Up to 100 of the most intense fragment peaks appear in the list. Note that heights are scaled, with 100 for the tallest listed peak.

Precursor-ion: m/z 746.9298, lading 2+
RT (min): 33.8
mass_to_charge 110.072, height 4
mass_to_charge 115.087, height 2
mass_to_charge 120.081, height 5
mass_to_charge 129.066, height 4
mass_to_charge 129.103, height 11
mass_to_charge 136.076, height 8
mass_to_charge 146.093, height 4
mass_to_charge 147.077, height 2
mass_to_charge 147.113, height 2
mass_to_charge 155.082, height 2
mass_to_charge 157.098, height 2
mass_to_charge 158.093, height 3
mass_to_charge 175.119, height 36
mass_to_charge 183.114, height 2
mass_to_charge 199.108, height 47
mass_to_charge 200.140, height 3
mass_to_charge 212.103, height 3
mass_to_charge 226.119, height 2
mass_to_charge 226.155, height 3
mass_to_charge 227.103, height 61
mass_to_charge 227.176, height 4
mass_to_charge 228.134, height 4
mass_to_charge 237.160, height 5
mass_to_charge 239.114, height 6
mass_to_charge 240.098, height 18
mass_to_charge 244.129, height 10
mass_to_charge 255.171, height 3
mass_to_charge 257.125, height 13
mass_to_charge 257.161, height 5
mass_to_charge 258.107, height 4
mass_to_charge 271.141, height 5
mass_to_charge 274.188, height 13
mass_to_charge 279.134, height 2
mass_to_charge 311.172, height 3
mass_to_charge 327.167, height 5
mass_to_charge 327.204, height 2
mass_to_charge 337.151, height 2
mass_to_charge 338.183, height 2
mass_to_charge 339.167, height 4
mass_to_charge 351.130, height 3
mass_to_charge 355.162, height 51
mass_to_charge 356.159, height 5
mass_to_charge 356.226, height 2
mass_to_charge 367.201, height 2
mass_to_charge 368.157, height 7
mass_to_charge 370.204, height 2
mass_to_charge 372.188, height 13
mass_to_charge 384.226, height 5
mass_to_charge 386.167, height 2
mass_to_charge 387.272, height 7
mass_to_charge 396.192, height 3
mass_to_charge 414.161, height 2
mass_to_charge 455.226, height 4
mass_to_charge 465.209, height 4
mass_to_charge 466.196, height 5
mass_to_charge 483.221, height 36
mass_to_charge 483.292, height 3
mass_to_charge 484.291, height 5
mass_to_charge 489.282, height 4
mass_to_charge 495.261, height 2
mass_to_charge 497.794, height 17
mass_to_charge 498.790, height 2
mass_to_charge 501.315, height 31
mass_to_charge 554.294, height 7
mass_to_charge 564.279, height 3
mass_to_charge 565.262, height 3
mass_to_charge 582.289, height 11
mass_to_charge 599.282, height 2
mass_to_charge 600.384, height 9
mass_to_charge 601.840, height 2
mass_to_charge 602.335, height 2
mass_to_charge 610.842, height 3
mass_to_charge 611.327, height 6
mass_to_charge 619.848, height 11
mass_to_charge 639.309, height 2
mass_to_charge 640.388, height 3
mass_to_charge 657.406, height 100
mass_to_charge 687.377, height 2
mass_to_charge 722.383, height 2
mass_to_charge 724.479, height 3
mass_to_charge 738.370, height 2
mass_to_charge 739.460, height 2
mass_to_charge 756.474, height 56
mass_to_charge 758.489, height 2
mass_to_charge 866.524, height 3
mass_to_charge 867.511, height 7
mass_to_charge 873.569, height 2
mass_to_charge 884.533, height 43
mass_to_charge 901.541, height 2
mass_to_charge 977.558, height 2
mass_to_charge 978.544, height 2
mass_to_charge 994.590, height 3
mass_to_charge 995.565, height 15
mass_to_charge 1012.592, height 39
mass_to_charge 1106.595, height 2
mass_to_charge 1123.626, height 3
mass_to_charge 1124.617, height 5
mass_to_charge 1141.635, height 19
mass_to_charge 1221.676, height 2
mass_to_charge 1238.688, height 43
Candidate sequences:
1. [+27.9949]-LIPEQQVGVNIVR	0.90
Theoretical neutral mass: 1491.8409 Da; Error: +2.8 ppm; Intensity explained: 79%; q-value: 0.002; From protein: Chaperonin GroEL (groEL, A0A0K2G9S5); Taxon: Nitrospira moscoviensis; Neutral mass: 1491.845 Da; Residues whose order the peaks leave open: L1-I2
Peak identities: y6 = 657.406 | int PE = 227.103 | y7 = 756.474 | int PEQ = 355.162 | int PE-CO = 199.108 | y8 = 884.533 | y11 = 1238.688 | y9 = 1012.592 | int PEQQ = 483.221 | y1 = 175.119 | y4 = 501.315 | y10 = 1141.635 | int EQ-H2O = 240.098 | y9-NH3 = 995.565 | y2 = 274.188 | int QQ = 257.125 | int VG-CO = 129.103 | int PEQQV = 582.289 | y11^2 = 619.848 | y5 = 600.384 | y8-NH3 = 867.511 | y3 = 387.272 | int EQQ-H2O = 368.157 | b2-H2O = 237.160 | int GVN = 271.141 | int QVGV = 384.226 | y10-NH3 = 1124.617 | y2-NH3 = 257.161 | y4-NH3 = 484.291 | int EQ = 258.107 | int QV = 228.134 | a2 = 227.176 | y1-NH3 = 158.093 | y10-H2O = 1123.626 | int QV-CO = 200.140 | y11-H2O^2 = 610.842 | b2 = 255.171 | int EQQ = 386.167 | int PEQQVG = 639.309 | int PEQ-H2O = 337.151 | int VNI = 327.204 | b10 = 1106.595 | int VG = 157.098

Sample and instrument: Sample from Nitrospira moscoviensis. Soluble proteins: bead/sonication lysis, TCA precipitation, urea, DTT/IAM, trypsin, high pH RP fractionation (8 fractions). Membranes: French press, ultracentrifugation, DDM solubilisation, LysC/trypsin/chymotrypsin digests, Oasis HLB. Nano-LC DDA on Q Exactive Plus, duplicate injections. Sample conditions: strain: M-1; genome: NZ_CP011801.1; material: cells; medium: NOB mineral salts medium with nitrite; setting: membrane bioreactor, steady state; extract: membrane protein fraction (DDM solubilised). Protein digestion was performed with trypsin.